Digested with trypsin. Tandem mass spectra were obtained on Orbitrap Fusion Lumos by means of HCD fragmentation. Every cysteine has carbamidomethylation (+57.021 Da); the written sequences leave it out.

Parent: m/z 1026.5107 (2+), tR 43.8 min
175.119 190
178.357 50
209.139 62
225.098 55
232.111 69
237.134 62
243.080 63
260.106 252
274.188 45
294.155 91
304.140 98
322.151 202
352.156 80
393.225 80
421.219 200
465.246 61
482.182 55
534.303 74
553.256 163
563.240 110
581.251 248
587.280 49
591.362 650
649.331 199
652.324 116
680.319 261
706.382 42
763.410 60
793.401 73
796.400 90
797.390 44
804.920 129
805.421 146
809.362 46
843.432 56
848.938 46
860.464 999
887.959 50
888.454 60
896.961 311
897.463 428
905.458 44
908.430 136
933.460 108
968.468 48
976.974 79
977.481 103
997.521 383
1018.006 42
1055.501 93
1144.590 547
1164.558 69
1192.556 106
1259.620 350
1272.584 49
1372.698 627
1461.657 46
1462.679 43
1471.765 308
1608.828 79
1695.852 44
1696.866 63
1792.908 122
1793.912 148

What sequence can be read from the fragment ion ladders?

The precursor's neutral mass is 2051.007 Da, given m/z 1026.5107 and charge 2+.

Here is the y series, read from the C-terminus and starting from water plus a proton (19.018):
y1 175.119: +156.101 = R
y2 274.188: +99.069 = V
y(n) 591.362: +317.174 = a gap, not read here
y(n) 706.382: +115.020 = D
y(n) 763.410: +57.028 = G
y(n) 860.464: +97.054 = P
y(n) 997.521: +137.057 = H
y(n) 1144.590: +147.069 = F
y(n) 1259.620: +115.030 = D
y(n) 1372.698: +113.078 = L/I
y(n) 1471.765: +99.067 = V
y(n) 1608.828: +137.063 = H
y(n) 1695.852: +87.024 = S
y(n) 1792.908: +97.056 = P
Remainder from the last y ion to MH+: 259.11 = a gap consistent with C(+57.02) + V, or M + Q

b series, read from the N-terminus, starting from a proton (1.007):
b2 260.106: +259.099 = a gap consistent with C(+57.02) + V, or M + Q
b(n) 581.251: +321.145 = a gap, not read here
b(n) 680.319: +99.068 = V
b(n) 793.401: +113.082 = L/I
b(n) 908.430: +115.029 = D
b(n) 1055.501: +147.071 = F
b(n) 1192.556: +137.055 = H
b(n) 1461.657: +269.101 = a gap, not read here

That gives <259.099>PSHVLDFHPGD<317.174>VR; these steps do not settle the rest. L = Leu or Ile.

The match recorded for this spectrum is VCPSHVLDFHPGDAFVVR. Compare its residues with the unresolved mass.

259.099 Da is VC[Carbamidomethyl], whose residues add up to 259.099.
317.174 Da is AFV, whose residues add up to 317.174.
Its calculated mass is 2051.005 Da, and the precursor gives 2051.007.

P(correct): 99%
Fragment assignments: y(1) = 175.119 | y(2) = 274.188 | y(5) = 591.362 | y(6) = 706.382 | y(7) = 763.410 | y(8) = 860.464 | y(9) = 997.521 | y(10) = 1144.590 | y(11) = 1259.620 | y(12) = 1372.698 | y(13) = 1471.765 | y(14) = 1608.828 | y(14)++ = 804.920 | y(15) = 1695.852 | y(16) = 1792.908 | y(16)++ = 896.961 | y(17)++ = 976.974 | b(2) = 260.106 | b(5) = 581.251 | b(6) = 680.319 | b(7) = 793.401 | b(8) = 908.430 | b(9) = 1055.501 | b(10) = 1192.556 | b(13) = 1461.657 | y(8)-NH3 = 843.432 | y(14)-NH3++ = 796.400 | y(16)-H2O++ = 887.959 | y(16)-NH3++ = 888.454 | y(17)-NH3++ = 968.468 | b(5)-H2O = 563.240 | a(2) = 232.111 | a(5) = 553.256 | a(6) = 652.324 | a(10) = 1164.558 | precursor-NH3++ = 1018.006 | int. HV-CO = 209.139 | int. SH = 225.098 | int. HV = 237.134 | int. PSH-H2O = 304.140 | int. PSH = 322.151 | int. PSHV = 421.219 | int. HVLD = 465.246 | int. CPSH = 482.182 | int. PSHVL = 534.303 | int. PGDAFV = 587.280 | int. PSHVLD = 649.331 | y(14)++ iso1 = 805.421 | y(16)++ iso1 = 897.463 | y(17)++ iso1 = 977.481 | y(15) iso1 = 1696.866 | y(16) iso1 = 1793.912